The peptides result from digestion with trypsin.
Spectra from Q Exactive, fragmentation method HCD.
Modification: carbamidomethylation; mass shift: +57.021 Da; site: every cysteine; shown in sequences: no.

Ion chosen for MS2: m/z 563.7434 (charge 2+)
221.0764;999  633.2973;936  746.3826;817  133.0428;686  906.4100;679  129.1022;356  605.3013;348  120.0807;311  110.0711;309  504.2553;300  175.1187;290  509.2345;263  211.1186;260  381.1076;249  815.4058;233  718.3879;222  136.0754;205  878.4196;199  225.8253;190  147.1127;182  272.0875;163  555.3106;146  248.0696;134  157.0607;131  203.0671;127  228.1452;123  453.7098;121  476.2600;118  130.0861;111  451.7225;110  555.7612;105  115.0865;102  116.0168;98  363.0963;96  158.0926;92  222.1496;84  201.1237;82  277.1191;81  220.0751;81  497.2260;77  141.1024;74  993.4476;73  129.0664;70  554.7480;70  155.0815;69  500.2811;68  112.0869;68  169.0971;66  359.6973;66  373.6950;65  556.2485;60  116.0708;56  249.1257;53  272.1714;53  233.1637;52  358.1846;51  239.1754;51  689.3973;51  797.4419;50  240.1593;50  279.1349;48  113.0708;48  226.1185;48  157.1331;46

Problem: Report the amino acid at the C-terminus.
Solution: Aspartate, i.e. D.

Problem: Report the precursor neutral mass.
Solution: In daltons, 1125.472, from (m/z − 1.00728) × 2.

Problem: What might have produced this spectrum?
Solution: ARFEELCSD
Estimated confidence: confident
Close rivals: none close

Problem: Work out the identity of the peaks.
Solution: {"R-17 immonium": 112.0869, "F immonium": 120.0807, "C(cam) immonium": 133.0428, "y2-18": 203.0671, "b2-17": 211.1186, "internal-CS-28": 220.0751, "y2": 221.0764, "b2": 228.1452, "internal-CS": 248.0696, "internal-FE": 277.1191, "b3-17": 358.1846, "y3-18": 363.0963, "b6^2+": 373.6950, "y3": 381.1076, "b7^2+": 453.7098, "a4": 476.2600, "b8^2+": 497.2260, "b4": 504.2553, "a5": 605.3013, "b5": 633.2973, "a6": 718.3879, "b6": 746.3826, "a7": 878.4196, "b7": 906.4100, "b8": 993.4476}

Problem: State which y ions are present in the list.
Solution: y2 and y3.